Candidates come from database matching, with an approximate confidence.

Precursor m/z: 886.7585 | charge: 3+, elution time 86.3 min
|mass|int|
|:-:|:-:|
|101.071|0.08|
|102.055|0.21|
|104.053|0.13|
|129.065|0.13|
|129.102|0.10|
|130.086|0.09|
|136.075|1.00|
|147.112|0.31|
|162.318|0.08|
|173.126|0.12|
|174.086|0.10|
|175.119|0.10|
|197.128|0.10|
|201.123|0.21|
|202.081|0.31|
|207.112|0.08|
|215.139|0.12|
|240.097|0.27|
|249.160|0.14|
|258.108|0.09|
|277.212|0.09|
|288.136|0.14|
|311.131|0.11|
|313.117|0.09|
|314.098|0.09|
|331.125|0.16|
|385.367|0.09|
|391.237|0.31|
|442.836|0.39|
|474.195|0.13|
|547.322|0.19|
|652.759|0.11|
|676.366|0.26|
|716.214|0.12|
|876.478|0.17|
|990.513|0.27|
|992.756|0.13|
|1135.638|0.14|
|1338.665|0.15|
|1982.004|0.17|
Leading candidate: NSESDSMITVEQAYLNSIEGVMIK, 0.90
Precursor mass error: -1.0 ppm
Assignments:
mz,ion
147.112,y1
391.237,y3
547.322,y5
676.366,y6
876.478,y8
990.513,y9
202.081,b2
331.125,b3
129.102,y1-H2O
130.086,y1-NH3
313.117,b3-H2O
314.098,b3-NH3
174.086,a2
173.126,internal TV-CO
197.128,internal IT-H2O
201.123,internal TV
215.139,internal IT
240.097,internal EQ-H2O
258.108,internal EQ
288.136,internal GVM
101.071,imm. Q
102.055,imm. E
104.053,imm. M
136.075,imm. Y

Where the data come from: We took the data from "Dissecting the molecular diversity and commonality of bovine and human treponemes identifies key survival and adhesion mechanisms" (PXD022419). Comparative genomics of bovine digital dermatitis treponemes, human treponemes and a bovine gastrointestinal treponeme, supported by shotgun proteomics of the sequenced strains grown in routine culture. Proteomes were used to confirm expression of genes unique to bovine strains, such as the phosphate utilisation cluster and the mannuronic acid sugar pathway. Conditions of this sample: material: cell pellet. The proteins were cleaved with trypsin. The instrument was Q Exactive.